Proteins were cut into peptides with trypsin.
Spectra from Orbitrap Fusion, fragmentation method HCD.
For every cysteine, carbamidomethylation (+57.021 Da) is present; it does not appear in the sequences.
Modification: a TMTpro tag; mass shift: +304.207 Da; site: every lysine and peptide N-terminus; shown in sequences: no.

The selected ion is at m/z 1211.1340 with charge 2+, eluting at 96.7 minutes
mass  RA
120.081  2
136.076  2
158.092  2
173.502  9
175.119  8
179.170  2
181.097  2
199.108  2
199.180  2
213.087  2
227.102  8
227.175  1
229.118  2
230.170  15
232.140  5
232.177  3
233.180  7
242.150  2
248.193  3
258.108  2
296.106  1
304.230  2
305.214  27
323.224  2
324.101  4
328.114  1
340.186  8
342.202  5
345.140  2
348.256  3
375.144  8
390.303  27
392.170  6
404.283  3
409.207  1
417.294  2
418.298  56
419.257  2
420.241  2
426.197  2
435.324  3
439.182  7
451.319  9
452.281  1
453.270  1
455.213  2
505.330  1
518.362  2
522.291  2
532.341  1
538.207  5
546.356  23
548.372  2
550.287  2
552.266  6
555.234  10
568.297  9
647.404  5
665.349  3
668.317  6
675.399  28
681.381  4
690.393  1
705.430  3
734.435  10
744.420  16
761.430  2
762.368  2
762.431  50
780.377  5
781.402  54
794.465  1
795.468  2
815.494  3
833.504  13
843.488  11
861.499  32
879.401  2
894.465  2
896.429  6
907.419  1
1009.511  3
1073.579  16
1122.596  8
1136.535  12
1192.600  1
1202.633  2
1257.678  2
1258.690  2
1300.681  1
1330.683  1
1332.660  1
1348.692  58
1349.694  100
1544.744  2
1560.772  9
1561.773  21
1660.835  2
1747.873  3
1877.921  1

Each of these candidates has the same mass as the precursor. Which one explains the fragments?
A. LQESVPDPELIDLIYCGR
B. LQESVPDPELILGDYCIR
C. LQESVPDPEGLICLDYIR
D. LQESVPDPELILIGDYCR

Best fit: A
Series b and y, matched ions: 17 for A, 12 for B, 10 for C and 12 for D.

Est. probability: 0.99
Explained peaks: Y immonium at 136.076, y1-NH3 at 158.092, y1 at 175.119, internal PE-CO at 199.108, internal LI-CO at 199.180, internal PD at 213.087, internal PE at 227.102, internal LI at 227.175, internal ID at 229.118, y2 at 232.140, internal QE at 258.108, internal YC-CO at 296.106, intact tag at 305.214, internal YC at 324.101, internal PEL at 340.186, internal LID at 342.202, internal QES at 345.140, y3-NH3 at 375.144, a1 at 390.303, y3 at 392.170, internal VPDP at 409.207, b1 at 418.298, internal PDPE at 439.182, internal PELI at 453.270, internal DPEL at 455.213, a2 at 518.362, y4-NH3 at 538.207, b2 at 546.356, internal PDPEL at 552.266, y4 at 555.234, internal PELID at 568.297, a3 at 647.404, internal PDPELI at 665.349, y5 at 668.317, b3 at 675.399, internal PELIDL at 681.381, a4 at 734.435, b4-H2O at 744.420, b4 at 762.431, y6 at 781.402, a5 at 833.504, b5-H2O at 843.488, b5 at 861.499, y7-NH3 at 879.401, y7 at 896.429, y8 at 1009.511, b7 at 1073.579, y9 at 1122.596, y11-H2O at 1330.683, y11 at 1348.692, y13 at 1560.772